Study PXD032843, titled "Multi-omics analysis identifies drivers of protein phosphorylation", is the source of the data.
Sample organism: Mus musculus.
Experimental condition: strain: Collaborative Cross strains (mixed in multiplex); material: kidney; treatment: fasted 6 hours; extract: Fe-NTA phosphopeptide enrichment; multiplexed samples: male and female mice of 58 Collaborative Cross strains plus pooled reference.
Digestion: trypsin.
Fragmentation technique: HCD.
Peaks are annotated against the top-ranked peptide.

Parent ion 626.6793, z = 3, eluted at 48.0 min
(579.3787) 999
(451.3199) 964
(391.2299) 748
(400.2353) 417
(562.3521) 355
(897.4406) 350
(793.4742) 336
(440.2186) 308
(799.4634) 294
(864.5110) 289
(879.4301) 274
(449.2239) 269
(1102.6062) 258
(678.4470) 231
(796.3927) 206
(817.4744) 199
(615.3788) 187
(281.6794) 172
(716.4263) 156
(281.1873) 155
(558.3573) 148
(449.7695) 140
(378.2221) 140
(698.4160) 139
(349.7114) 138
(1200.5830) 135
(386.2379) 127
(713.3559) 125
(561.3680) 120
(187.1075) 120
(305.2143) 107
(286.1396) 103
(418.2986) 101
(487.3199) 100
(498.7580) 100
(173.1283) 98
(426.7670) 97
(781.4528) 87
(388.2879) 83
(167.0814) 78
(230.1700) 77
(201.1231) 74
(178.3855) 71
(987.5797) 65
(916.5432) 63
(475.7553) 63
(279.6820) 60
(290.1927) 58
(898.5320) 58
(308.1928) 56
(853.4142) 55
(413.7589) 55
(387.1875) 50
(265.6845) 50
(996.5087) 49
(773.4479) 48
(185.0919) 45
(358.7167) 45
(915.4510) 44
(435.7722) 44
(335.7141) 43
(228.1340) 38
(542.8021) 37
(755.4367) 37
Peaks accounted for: 451.3199 = y1, 579.3787 = y2, 290.1927 = y2 2+, 678.4470 = y3, 793.4742 = y4, 864.5110 = y5, 418.2986 = b1, 713.3559 = b4, 915.4510 = b6, 1200.5830 = b9, 561.3680 = y2-H2O, 562.3521 = y2-NH3, 281.6794 = y2-NH3 2+, 487.3199 = b2-H3PO4, 558.3573 = b3-H3PO4, 615.3788 = b4-H3PO4, 716.4263 = b5-H3PO4, 796.3927 = b5-H2O, 817.4744 = b6-H3PO4, 897.4406 = b6-H2O, 916.5432 = b7-H3PO4, 996.5087 = b7-H2O, 987.5797 = b8-H3PO4, 1102.6062 = b9-H3PO4, 173.1283 = int TV-CO, 201.1231 = int TV, 228.1340 = int VQ, 286.1396 = int VAD, 387.1875 = int TVAD, 305.2143 = tag ion
Proposed peptide: (tmtpro)-LS(ph)AGTTVADVQK(tmtpro)
Confidence in the match: 0.99
Calculated monoisotopic mass: 1877.0156 Da
Mass error: +0.2 ppm
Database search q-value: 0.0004
Measured neutral mass: 1877.016 Da
Order not fixed by the main ion series: S2-G4